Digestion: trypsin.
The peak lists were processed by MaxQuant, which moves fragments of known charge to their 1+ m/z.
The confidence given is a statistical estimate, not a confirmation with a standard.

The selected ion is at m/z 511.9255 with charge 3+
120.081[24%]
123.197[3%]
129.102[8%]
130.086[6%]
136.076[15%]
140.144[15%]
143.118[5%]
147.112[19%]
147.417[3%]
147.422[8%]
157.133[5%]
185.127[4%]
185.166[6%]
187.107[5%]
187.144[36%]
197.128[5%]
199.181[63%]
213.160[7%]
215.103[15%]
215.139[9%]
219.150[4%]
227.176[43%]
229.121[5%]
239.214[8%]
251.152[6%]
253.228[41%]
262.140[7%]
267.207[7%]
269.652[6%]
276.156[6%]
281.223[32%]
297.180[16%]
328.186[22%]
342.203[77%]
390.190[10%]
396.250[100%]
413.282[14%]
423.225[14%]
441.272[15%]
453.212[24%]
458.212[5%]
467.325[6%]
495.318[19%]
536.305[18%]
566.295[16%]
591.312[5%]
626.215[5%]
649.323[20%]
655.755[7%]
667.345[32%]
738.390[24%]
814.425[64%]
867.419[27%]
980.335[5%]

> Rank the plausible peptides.
LHSDITEAMLFEK
Conf.: 99%

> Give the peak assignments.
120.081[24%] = imm(F)
123.197[3%] = unknown
129.102[8%] = y(1)-H2O
130.086[6%] = y(1)-NH3
136.076[15%] = unknown
140.144[15%] = unknown
143.118[5%] = unknown
147.112[19%] = y(1)
147.417[3%] = unknown
147.422[8%] = unknown
157.133[5%] = unknown
185.127[4%] = unknown
185.166[6%] = unknown
187.107[5%] = unknown
187.144[36%] = unknown
197.128[5%] = unknown
199.181[63%] = unknown
213.160[7%] = unknown
215.103[15%] = unknown
215.139[9%] = unknown
219.150[4%] = unknown
227.176[43%] = unknown
229.121[5%] = unknown
239.214[8%] = unknown
251.152[6%] = b(2)
253.228[41%] = unknown
262.140[7%] = unknown
267.207[7%] = unknown
269.652[6%] = unknown
276.156[6%] = y(2)
281.223[32%] = unknown
297.180[16%] = unknown
328.186[22%] = unknown
342.203[77%] = unknown
390.190[10%] = unknown
396.250[100%] = unknown
413.282[14%] = unknown
423.225[14%] = y(3)
441.272[15%] = unknown
453.212[24%] = b(4)
458.212[5%] = unknown
467.325[6%] = unknown
495.318[19%] = unknown
536.305[18%] = y(4)
566.295[16%] = b(5)
591.312[5%] = unknown
626.215[5%] = unknown
649.323[20%] = b(6)-H2O
655.755[7%] = unknown
667.345[32%] = b(6)
738.390[24%] = y(6)
814.425[64%] = unknown
867.419[27%] = b(8)
980.335[5%] = unknown

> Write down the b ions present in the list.
b2, b4, b5, b6 and b8.

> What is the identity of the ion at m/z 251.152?
Peak m/z 251.152 -> b(2): the first 2 residues (LH), charge 1+.

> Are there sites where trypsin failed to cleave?
No missed cleavages.